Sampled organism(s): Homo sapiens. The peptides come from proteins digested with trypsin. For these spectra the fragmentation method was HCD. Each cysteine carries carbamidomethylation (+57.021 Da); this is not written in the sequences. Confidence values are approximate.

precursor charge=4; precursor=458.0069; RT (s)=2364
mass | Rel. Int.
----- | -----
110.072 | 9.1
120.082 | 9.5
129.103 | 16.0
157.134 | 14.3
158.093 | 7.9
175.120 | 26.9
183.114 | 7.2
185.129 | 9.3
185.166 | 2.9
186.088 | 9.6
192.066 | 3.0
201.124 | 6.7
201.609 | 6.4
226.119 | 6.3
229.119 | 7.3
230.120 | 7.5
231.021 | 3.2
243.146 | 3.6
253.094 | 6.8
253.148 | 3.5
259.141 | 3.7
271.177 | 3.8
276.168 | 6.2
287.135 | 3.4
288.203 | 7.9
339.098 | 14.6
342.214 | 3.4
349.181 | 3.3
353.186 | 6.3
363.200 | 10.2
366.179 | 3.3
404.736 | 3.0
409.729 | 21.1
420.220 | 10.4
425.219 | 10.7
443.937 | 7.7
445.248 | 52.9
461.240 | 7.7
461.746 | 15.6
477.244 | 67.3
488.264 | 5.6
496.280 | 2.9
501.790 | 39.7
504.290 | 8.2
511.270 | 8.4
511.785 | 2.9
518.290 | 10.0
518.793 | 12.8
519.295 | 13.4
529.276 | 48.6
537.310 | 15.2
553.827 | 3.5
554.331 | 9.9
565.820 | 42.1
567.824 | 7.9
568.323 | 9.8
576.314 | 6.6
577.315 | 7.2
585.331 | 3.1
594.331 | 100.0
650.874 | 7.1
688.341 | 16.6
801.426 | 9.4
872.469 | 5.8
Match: NKGSAALGGALALAERSSR (98%)
Theoretical neutral mass: 1827.9915 Da
Precursor error: +3.8 ppm
Protein match: Mitotic-spindle organizing protein 2B (MZT2B, Q6NZ67)
Protein positions: 109-127
Protein's organism: Homo sapiens
Neutral mass: 1827.998 Da
Assignments: y12²⁺ at 594.33, y8²⁺ at 445.25, b6 at 529.28, y11²⁺ at 565.82, y9²⁺ at 501.79, y1 at 175.12, y7²⁺ at 409.73, y6-NH3 at 688.34, y10²⁺ at 537.31, AL-CO internal at 157.13, GGA internal at 186.09, y7-NH3 at 801.43, AL internal at 185.13, b6-H2O at 511.27, y1-NH3 at 158.09, y13²⁺ at 650.87, b2-NH3 at 226.12, y6²⁺ at 353.19, y8-NH3 at 872.47, y4-NH3 at 488.26, b2 at 243.15, b13-H2O²⁺ at 553.83, y4²⁺ at 253.15, GSAA internal at 287.14, y3 at 349.18, y12-H2O²⁺ at 585.33